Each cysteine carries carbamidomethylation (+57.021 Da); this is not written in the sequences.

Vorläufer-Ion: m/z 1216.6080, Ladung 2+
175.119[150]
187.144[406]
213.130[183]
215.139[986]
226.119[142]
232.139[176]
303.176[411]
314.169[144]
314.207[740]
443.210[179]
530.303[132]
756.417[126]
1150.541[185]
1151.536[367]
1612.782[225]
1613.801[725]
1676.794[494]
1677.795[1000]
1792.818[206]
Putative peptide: TLVVDLDPQSDVSTGM(ox)DIQVAGR
Probability: 0.90
Elemental formula: C101H170N28O39S; Monoisotopic mass: 2431.1901 Da; Bond coverage: 8 of 22; Observed mass: 2431.201 Da
Marked peaks: y1 (175.119); a2 (187.144); b2 (215.139); internal PQ (226.119); y2 (232.139); y3 (303.176); internal VVD (314.169); b3 (314.207); internal VDLD (443.210); y5 (530.303); b7 (756.417); y11 (1150.541); y16-CH4SO (1612.782); y16 (1676.794)

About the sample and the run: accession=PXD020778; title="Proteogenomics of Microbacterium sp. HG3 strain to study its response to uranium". The sample was sourced from Microbacterium sp. The peptides result from digestion with trypsin. The instrument was Q Exactive HF.